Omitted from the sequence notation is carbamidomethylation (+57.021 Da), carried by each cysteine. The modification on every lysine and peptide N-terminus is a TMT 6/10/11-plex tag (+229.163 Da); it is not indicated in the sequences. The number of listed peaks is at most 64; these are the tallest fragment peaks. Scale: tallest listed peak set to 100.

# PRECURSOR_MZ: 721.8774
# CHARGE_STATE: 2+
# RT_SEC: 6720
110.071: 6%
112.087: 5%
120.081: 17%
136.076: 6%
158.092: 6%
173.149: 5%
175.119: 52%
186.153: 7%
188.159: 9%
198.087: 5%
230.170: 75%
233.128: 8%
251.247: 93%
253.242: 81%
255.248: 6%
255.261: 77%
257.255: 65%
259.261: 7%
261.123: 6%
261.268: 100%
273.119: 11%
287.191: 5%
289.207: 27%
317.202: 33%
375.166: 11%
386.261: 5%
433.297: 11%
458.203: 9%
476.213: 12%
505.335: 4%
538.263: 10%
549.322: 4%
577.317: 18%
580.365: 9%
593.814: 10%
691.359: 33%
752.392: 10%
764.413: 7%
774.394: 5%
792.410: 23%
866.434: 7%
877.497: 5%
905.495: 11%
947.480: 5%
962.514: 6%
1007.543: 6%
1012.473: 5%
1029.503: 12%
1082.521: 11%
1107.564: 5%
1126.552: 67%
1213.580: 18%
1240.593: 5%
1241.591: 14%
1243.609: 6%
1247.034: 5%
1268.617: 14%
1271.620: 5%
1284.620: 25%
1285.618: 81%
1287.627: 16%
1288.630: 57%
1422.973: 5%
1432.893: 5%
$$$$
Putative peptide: SPYNTLTFDR 99%
Chemical formula: C62[13C]4H100N15[15N]O20
Calculated mass: 1441.7404 Da
Backbone bonds with an ion: 7 of 9
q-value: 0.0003
Measured neutral mass: 1441.740 Da
Stretches of unproven order: T7-D9
Marked peaks:
mz,ion
175.119,y1
538.263,y4
752.392,y6
866.434,y7
1029.503,y8
1126.552,y9
317.202,b1
577.317,b3
691.359,b4
792.410,b5
905.495,b6
158.092,y1-NH3
273.119,y2-NH3
1012.473,y8-NH3
774.394,b5-H2O
289.207,a1
386.261,a2
549.322,a3
764.413,a5
877.497,a6
375.166,int(PYN)
476.213,int(PYNT)
112.087,imm(R-NH3)
120.081,imm(F)
136.076,imm(Y)
230.170,whole tag

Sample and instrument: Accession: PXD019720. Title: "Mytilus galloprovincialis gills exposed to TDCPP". The sample material stems from Mytilus galloprovincialis. Mediterranean mussels were exposed for 7 and 28 days to seawater (control), an acetone solvent control, or 10 µg/L of the flame retardant TDCPP, and their gill proteomes were compared. Gill protein pools from the six treatments were labelled with TMT 6-plex, with one pool per treatment in each of three multiplexed experiments. Each experiment was split into eight high-pH reversed-phase fractions. Sample details: run type: fraction series; material: gills; mixed conditions: control, solvent control (acetone) and TDCPP 10 µg/L at 7 and 28 days; extract: high pH reversed-phase peptide fraction; fraction: fraction 4. The proteins were cleaved with trypsin. These spectra were measured on LTQ Orbitrap Elite.